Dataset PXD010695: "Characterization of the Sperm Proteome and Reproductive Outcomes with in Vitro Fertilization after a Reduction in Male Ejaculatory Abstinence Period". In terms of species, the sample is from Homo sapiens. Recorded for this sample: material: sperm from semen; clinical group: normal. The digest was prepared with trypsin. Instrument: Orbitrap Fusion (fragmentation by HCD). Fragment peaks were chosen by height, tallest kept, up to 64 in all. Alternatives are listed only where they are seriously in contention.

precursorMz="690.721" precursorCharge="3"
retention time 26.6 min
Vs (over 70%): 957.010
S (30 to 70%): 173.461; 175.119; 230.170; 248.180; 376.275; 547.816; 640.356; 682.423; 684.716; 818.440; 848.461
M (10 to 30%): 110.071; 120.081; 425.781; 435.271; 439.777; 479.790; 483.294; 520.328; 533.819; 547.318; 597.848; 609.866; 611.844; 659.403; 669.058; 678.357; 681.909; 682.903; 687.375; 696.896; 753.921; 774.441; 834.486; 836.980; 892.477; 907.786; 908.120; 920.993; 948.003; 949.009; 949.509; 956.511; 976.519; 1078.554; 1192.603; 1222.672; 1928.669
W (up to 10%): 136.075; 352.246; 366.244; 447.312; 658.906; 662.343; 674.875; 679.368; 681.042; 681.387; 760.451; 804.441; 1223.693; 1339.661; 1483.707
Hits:
1) (tmt)-K(tmt)GSFSEQGINEFLR | 99%
Modified residues: a TMT 6/10/11-plex tag on the N-terminus and a TMT 6/10/11-plex tag on K1
Intensity explained: 40%
Bond coverage: 11 of 13
From protein: Protein disulfide-isomerase A6 (PDIA6, Q15084)
Residues: 373-386
Order not shown by the fragments: G2-S3, F12-L13
Fragment annotation:
m/z 175.119: y1+
m/z 435.271: y3+
m/z 678.357: y5+
m/z 848.461: y7+
m/z 976.519: y8+
m/z 1192.603: y10+
m/z 1339.661: y11+
m/z 1483.707: y13+
m/z 366.244: b3++
m/z 439.777: b4++
m/z 483.294: b5++
m/z 547.816: b6++
m/z 1222.672: b7+
m/z 611.844: b7++
m/z 640.356: b8++
m/z 696.896: b9++
m/z 753.921: b10++
m/z 818.440: b11++
m/z 684.716: precursor-H2O+++
m/z 120.081: immonium F
m/z 230.170: whole tag